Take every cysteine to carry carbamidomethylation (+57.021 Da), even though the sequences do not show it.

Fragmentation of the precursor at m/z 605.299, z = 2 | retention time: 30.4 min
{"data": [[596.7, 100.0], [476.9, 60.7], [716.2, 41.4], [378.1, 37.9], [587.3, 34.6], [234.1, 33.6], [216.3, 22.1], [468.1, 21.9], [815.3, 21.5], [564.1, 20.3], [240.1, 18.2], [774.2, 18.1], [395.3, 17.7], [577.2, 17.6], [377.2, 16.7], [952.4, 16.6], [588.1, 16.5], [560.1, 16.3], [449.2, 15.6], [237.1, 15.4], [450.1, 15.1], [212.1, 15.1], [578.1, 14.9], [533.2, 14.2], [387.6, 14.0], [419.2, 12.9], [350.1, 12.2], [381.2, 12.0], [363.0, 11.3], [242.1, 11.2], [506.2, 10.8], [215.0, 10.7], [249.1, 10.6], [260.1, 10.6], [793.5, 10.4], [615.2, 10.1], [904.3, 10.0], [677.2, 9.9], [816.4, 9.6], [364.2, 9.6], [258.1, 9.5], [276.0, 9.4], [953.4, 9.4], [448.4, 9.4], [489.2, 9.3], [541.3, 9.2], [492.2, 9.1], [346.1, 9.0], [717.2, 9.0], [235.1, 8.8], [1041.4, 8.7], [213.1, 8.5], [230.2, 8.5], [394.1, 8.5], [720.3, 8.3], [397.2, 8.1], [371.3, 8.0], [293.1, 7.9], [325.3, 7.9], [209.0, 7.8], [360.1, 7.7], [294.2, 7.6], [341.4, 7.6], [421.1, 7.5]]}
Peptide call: QEHVTFSFSK, probability 99%
Mods: none | Chemical formula: C55H80N14O17 | Calculated mass: 1208.5826 Da | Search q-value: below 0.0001 | Species: Bacillus subtilis | Neutral mass: 1208.583 Da | Stretches of unproven order: S9-K10
Peaks accounted for: 596.7 precursor-H2O(2+); 476.9 y8(2+); 716.2 y6; 378.1 b3-NH3; 234.1 y2; 468.1 y4; 815.3 y7; 240.1 b2-H2O; 577.2 b5-H2O; 377.2 b3-H2O; 952.4 y8; 381.2 y3; 615.2 y5; 816.4 y7 iso1; 258.1 b2; 953.4 y8 iso1; 541.3 y9(2+); 717.2 y6 iso1

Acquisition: The sample comes from Bacillus subtilis subsp. subtilis NCIB 3610 = ATCC 6051 = DSM 10. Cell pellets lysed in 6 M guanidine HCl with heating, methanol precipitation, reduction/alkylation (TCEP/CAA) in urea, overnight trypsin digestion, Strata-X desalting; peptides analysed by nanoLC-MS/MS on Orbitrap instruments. The sample: strain: NCIB 3610; material: pellicle biofilm cells; time: 28 h. The peptides come from proteins digested with trypsin. Dissociation method: HCD. Low-resolution MS/MS; allow 0.5 m/z on fragment masses.